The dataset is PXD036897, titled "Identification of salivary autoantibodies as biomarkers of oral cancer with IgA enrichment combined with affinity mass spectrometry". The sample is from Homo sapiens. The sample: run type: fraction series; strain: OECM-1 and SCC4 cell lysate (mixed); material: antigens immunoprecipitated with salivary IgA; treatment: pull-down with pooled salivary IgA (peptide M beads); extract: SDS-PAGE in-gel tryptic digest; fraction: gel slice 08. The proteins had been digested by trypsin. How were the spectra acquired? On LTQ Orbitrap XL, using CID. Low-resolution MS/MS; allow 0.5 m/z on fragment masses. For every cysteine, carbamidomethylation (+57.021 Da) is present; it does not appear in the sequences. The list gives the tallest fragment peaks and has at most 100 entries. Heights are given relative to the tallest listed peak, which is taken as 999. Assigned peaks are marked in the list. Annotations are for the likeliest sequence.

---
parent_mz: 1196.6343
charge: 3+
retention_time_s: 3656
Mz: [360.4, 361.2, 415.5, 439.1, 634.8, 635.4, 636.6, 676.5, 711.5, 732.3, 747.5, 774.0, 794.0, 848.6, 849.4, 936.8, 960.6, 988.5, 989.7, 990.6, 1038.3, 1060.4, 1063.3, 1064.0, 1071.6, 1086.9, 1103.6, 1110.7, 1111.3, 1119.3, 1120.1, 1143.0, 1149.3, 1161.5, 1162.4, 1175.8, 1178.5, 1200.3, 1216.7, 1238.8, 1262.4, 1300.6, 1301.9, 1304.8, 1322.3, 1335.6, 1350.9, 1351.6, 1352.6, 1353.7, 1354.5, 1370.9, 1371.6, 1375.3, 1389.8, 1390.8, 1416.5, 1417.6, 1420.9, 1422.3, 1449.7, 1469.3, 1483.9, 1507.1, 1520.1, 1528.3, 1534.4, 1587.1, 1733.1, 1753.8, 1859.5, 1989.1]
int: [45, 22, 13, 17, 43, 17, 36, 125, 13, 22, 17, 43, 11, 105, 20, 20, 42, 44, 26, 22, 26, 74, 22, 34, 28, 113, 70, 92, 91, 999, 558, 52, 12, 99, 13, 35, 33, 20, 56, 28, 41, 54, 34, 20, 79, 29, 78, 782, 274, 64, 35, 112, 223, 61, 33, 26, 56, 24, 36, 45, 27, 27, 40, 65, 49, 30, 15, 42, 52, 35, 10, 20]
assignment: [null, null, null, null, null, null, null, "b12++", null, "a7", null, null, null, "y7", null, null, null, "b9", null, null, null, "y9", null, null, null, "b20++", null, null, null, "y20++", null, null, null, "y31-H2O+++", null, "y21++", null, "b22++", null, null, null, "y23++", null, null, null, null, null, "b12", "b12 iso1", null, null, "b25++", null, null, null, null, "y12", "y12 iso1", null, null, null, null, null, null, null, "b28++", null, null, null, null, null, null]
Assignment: SGNTFRPEVHLLPPPSEELALNELVTLTCLAR[+14.0157] (confidence 0.35)
Measured neutral mass: 3586.881 Da